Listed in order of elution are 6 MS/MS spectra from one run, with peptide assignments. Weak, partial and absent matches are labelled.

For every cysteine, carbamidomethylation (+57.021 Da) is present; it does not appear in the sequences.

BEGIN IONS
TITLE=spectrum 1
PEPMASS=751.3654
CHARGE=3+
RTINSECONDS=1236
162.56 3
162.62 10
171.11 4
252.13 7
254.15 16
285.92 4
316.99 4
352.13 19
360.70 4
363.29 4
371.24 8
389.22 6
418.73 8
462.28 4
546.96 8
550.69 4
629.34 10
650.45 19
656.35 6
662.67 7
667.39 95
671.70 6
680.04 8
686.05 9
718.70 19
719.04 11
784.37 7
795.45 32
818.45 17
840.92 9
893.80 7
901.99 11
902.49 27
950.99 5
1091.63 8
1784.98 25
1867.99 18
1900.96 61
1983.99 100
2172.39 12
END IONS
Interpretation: AVT(ph)PASSAKTS(ph)PAKQPAQPVR - tentative, 55%; or AVT(ph)PASSAKT(ph)SPAKQPAQPVR - speculative, 10%; or AVT(ph)PAS(ph)SAKTSPAKQPAQPVR - speculative, 10%; or AVT(ph)PASS(ph)AKTSPAKQPAQPVR - speculative, 10%
Fragment assignments (top candidate): y3 = 371.24, y6 = 667.39, y7 = 795.45, y8++ = 462.28, y10 = 1091.63, y18 = 1900.96, y18++ = 950.99, b2 = 171.11, b3 = 352.13, y18-H3PO4++ = 901.99, y19-H3PO4 = 1983.99, b3-H3PO4 = 254.15

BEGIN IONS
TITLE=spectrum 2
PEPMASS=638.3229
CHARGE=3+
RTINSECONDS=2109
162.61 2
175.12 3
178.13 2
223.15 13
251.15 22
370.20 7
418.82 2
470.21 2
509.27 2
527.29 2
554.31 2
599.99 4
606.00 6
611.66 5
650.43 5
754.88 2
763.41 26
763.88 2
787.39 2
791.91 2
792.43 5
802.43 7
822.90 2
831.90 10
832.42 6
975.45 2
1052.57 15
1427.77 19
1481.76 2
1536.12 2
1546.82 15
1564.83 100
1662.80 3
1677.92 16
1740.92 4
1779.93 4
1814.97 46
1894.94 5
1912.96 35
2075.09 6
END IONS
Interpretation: HLHTQRPLS(ph)PTGLGYR - good, 85%; or something unlisted - speculative, 15%
Molecular formula: C81H130N27O25P
Theoretical neutral mass: 1911.9469 Da
Intensity explained: 65%
Stretches of unproven order: H1-L2, H3-S9, P10-Y15
Fragment assignments: y1 = 175.12, y7 = 763.41, y14 = 1662.80, y14++ = 831.90, b2 = 251.15, y13-H3PO4 = 1427.77, y14-H3PO4 = 1564.83, y14-H2O++ = 822.90, y15-H3PO4 = 1677.92, b3-H2O = 370.20, b9-H3PO4 = 1052.57, a2 = 223.15, parent = 1912.96

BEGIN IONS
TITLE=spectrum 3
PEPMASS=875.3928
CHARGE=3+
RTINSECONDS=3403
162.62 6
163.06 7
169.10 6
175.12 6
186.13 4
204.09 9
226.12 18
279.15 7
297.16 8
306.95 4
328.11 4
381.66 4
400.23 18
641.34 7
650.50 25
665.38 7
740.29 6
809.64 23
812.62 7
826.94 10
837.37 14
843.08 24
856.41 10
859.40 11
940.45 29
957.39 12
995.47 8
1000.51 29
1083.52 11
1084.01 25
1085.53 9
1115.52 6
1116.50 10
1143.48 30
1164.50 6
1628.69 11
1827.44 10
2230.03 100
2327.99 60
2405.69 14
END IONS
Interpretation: APQPGSPNYCKPDALAM(ox)ATAS(ph)PQR - fair, 75%; or APQPGSPNYCKPDALAM(ox)AT(ph)ASPQR - speculative, 10%
Fragment assignments (top candidate): y1 = 175.12, y3 = 400.23, y8 = 957.39, y21 = 2327.99, y21++ = 1164.50, b2 = 169.10, b3 = 297.16, y6-H3PO4 = 641.34, y8-H3PO4 = 859.40, y21-H3PO4 = 2230.03, y21-H3PO4++ = 1115.52, b3-H2O = 279.15

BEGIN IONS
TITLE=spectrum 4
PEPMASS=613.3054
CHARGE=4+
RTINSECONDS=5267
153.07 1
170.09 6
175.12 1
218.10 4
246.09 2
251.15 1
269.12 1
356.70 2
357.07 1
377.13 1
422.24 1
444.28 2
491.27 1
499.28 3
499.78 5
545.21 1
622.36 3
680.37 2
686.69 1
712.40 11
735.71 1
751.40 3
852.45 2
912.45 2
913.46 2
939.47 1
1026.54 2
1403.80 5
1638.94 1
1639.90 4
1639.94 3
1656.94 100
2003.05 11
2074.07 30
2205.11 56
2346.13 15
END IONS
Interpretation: NMMAACDPRHGRYLTVAAIFR - good, 90%
Molecular formula: C105H168N34O28S3
Theoretical neutral mass: 2449.1929 Da
Intensity explained: 75%
Stretches of unproven order: N1-M2, A5-D7, P8-R9, H10-F20
Fragment assignments: y1 = 175.12, y12 = 1403.80, y14 = 1656.94, y17 = 2003.05, y18 = 2074.07, y19 = 2205.11, y19+++ = 735.71, b2 = 246.09, b3 = 377.13, y14-H2O = 1638.94, y14-NH3 = 1639.90, a2 = 218.10

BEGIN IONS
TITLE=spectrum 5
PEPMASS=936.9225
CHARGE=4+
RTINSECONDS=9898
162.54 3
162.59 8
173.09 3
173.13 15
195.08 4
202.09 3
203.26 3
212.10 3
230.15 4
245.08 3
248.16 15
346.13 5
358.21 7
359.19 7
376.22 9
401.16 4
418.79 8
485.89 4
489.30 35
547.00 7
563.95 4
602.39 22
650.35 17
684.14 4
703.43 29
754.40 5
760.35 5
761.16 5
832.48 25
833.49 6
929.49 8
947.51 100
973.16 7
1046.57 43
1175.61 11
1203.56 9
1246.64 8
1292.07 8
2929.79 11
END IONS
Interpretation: SLM(ox)S(ph)S(ph)PEDLTKDFEALKAEETAEVDETLLQTK - speculative, 30%; or SLM(ox)SS(ph)PEDLT(ph)KDFEALKAEETAEVDETLLQTK - speculative, 20%; or S(ph)LM(ox)SS(ph)PEDLTKDFEALKAEETAEVDETLLQTK - speculative, 15%; or SLM(ox)SS(ph)PEDLTKDFEALKAEET(ph)AEVDETLLQTK - speculative, 10%; or something unlisted - speculative, 25%
Fragment assignments (top candidate): y2 = 248.16, y3 = 376.22, y4 = 489.30, y5 = 602.39, y6 = 703.43, y7 = 832.48, y8 = 947.51, y9 = 1046.57, y10 = 1175.61, y11 = 1246.64, y2-H2O = 230.15, y3-H2O = 358.21, y3-NH3 = 359.19, y8-H2O = 929.49, a2 = 173.13, internal TA = 173.09, internal ED = 245.08, internal DET = 346.13

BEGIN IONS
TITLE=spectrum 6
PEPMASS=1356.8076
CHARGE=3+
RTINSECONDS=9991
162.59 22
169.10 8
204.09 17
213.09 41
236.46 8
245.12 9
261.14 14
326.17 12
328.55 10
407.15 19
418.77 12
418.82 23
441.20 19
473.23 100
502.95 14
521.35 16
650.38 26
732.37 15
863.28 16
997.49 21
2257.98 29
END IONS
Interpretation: FS(ph)EM(ox)MGNMGGEDDLPDLDGADDESADS(ph)DDEKMPDLE - speculative, 10%; or FSEM(ox)MGNMGGEDDLPDLDGADDES(ph)ADS(ph)DDEKMPDLE - speculative, 10%; or FSEMM(ox)GNMGGEDDLPDLDGADDES(ph)ADS(ph)DDEKMPDLE - speculative, 10%; or FSEMMGNM(ox)GGEDDLPDLDGADDES(ph)ADS(ph)DDEKMPDLE - speculative, 10%; or something unlisted - tentative, 60%
Fragment assignments (top candidate): y2 = 261.14, y4 = 473.23, y6 = 732.37, internal DLP = 326.17, internal DDLP = 441.20

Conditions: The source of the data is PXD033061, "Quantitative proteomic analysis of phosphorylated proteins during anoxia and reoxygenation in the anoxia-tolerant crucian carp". Source organism: Carassius carassius. Experimental condition: material: brain; extract: phosphopeptides (TiO2 enrichment). Peptides were produced with trypsin as the protease. Instrument | Q Exactive.